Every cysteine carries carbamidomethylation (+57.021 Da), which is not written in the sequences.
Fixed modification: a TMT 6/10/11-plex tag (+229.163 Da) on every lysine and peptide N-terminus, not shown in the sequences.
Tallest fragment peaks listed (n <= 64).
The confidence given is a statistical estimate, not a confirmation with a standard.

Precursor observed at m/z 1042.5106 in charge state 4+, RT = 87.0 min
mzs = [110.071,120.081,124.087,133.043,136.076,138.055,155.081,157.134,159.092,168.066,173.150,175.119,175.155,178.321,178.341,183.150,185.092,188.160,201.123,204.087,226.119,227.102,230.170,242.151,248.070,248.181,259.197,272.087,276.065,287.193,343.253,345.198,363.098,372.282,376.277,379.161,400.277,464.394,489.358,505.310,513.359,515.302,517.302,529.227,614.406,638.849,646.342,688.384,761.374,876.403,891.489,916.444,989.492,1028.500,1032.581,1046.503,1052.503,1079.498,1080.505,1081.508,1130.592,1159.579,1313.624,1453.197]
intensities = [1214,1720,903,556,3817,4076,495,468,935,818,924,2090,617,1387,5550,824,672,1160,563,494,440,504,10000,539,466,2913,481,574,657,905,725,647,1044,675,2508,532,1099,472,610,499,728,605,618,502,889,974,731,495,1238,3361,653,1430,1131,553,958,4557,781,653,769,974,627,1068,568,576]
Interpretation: DLGMDDLGIYSCDVTDTDGIASSYLIDEEELKR
Estimated probability: 90%
PTMs: only the fixed ones
Chemical formula: C172[13C]8H286N40[15N]2O66S2
Theoretical neutral mass: 4165.9965 Da
Mass error: +4.0 ppm
Share of listed intensity explained: 42%
Backbone bonds with an ion: 11 of 32
Source protein: Myomesin-1 (MYOM1, P52179)
Location: 1199-1231
Organism: Homo sapiens
Observed mass: 4166.013 Da
Identified fragments:
* 175.12 = y1
* 1032.58 = y6
* 891.49 = y13++
* 345.20 = b1
* 515.30 = b3
* 646.34 = b4
* 761.37 = b5
* 876.40 = b6
* 989.49 = b7
* 1046.50 = b8
* 1159.58 = b9
* 1130.59 = y7-NH3
* 1028.50 = b8-H2O
* 242.15 = int(GIA)
* 363.10 = int(SCD)
* 133.04 = immonium C(cam)
* 136.08 = immonium Y
* 230.17 = intact tag

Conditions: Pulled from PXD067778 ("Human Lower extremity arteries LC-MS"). Organism: Homo sapiens. Sample conditions: material: lower extremity artery. The peptides come from proteins digested with trypsin. The instrument was TripleTOF 5600, and the fragmentation method was HCD.